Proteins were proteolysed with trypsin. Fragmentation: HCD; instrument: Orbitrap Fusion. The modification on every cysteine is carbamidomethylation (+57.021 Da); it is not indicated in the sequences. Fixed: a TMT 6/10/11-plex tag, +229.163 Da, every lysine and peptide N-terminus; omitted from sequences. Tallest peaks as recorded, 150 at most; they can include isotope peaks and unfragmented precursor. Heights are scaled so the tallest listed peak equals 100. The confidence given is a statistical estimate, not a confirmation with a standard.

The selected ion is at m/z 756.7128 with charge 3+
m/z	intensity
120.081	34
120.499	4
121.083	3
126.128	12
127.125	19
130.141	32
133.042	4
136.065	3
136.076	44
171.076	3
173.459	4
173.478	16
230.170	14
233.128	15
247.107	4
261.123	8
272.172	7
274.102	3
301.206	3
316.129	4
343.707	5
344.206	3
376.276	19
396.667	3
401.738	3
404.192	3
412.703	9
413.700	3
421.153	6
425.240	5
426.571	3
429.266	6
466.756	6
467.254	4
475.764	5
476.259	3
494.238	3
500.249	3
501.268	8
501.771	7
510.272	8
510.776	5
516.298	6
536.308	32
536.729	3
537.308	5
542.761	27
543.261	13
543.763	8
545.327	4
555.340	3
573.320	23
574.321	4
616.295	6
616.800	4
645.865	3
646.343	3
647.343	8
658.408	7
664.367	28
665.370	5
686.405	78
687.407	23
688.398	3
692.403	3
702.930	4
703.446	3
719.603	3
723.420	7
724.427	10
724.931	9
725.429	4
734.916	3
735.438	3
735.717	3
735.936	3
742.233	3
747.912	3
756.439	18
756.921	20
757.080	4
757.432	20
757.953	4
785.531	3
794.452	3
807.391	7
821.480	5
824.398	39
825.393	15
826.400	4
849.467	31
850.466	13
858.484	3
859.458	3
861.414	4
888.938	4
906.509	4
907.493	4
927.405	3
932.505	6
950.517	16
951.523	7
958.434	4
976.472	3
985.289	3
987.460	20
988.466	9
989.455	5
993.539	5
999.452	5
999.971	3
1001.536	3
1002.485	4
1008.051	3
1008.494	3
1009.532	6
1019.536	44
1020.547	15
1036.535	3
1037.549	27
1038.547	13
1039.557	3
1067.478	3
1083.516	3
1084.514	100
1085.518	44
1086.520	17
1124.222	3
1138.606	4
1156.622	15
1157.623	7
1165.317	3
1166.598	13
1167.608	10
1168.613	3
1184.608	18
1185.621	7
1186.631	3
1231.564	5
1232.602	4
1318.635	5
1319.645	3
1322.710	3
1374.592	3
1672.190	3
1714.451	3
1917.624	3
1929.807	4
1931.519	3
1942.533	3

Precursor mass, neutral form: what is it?
By the relation M = (m/z − 1.00728) × 3, M is 2267.117 Da.

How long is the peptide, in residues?
Residues: 15.

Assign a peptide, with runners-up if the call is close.
AQSGLYTSFPYCQCK (99%)

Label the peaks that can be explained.
y6 at 1084.514, b5 at 686.405, y6 isotope at 1085.518, Y immonium at 136.076, b8-H2O at 1019.536, y4 at 824.398, F immonium at 120.081, y2 at 536.308, reporter at 130.141, b6 at 849.467, y3 at 664.367, b8 at 1037.549, y6++ at 542.761, b4 at 573.320, b5 isotope at 687.407, y5 at 987.460, y1 at 376.276, reporter at 127.125, b9 at 1184.608, y6 2nd isotope at 1086.520, b7 at 950.517, b8-H2O isotope at 1020.547, PY-CO internal at 233.128, a9 at 1156.622, intact tag at 230.170, y6++ isotope at 543.261, b9-H2O at 1166.598, b8 isotope at 1038.547, b6 isotope at 850.466, reporter at 126.128, b9-H2O isotope at 1167.608, y5 isotope at 988.466, y4++ at 412.703, y6++ 2nd isotope at 543.763, PY internal at 261.123, y3-NH3 at 647.343, b7 isotope at 951.523, a9 isotope at 1157.623, a5 at 658.408, b7-H2O at 932.505, b3 at 516.298, PYC internal at 421.153, y7++ at 616.295, b2 at 429.266, y2 isotope at 537.308, y3 isotope at 665.370, y7++ isotope at 616.800, a4 at 545.327, C(cam) immonium at 133.042, b4 isotope at 574.321, b1 at 301.206, b8 2nd isotope at 1039.557, y5++ at 494.238, y4-NH3++ at 404.192, F immonium isotope at 121.083, b9-H2O 2nd isotope at 1168.613, y6-NH3 at 1067.478

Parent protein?
Pherophorin-C2 protein (Q3HTK5), residues 21 to 35 (not unique: other genes encoding it, 2).